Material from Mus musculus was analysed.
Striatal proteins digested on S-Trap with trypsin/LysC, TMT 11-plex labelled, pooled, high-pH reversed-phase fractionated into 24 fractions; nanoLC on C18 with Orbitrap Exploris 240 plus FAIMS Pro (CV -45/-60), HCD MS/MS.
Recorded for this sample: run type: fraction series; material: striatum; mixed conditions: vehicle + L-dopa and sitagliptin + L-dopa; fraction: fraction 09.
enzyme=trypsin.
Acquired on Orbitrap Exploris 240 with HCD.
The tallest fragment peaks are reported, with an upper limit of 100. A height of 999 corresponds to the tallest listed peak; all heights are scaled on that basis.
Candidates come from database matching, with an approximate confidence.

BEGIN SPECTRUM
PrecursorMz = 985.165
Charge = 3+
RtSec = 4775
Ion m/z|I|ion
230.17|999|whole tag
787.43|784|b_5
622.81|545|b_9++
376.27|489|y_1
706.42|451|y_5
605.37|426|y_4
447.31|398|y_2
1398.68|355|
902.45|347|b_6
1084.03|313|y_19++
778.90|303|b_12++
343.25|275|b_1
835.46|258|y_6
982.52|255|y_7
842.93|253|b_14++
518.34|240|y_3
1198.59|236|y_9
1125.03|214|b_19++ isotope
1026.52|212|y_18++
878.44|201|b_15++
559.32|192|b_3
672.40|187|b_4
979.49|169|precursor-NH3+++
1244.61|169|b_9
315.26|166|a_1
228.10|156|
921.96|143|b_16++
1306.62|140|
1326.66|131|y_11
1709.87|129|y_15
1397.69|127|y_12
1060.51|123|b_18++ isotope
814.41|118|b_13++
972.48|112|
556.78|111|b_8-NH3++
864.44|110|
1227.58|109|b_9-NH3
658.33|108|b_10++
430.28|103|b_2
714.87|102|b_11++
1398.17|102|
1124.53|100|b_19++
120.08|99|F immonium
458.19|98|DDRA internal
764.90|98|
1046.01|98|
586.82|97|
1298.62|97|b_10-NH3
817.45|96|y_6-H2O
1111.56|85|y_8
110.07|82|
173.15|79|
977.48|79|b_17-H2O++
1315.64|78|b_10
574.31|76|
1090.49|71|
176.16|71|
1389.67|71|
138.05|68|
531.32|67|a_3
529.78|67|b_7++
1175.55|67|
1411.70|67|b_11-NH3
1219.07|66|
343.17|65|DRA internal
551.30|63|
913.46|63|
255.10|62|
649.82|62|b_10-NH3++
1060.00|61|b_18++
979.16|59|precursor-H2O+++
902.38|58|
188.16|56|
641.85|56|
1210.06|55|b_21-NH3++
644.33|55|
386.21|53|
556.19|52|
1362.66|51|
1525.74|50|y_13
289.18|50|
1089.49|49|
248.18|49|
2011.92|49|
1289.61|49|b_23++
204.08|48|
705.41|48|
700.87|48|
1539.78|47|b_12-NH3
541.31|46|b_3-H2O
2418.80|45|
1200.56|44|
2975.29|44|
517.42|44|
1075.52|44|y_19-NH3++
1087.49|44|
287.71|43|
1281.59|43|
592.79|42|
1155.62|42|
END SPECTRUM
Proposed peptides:
1. (tmt)-LSELDDRADALQAGASQ(deam)FETSAAK(tmt) (confidence 99%)
Modified residues: a TMT 6/10/11-plex tag on the N-terminus, deamidation on Q17 and a TMT 6/10/11-plex tag on K24; Elemental formula: C120[13C]8H207N31[15N]2O46; Calculated monoisotopic mass: 2952.5082 Da; Explained intensity: 77%; Precursor neutral mass: 2952.473 Da; Order not shown by the fragments: A8-D9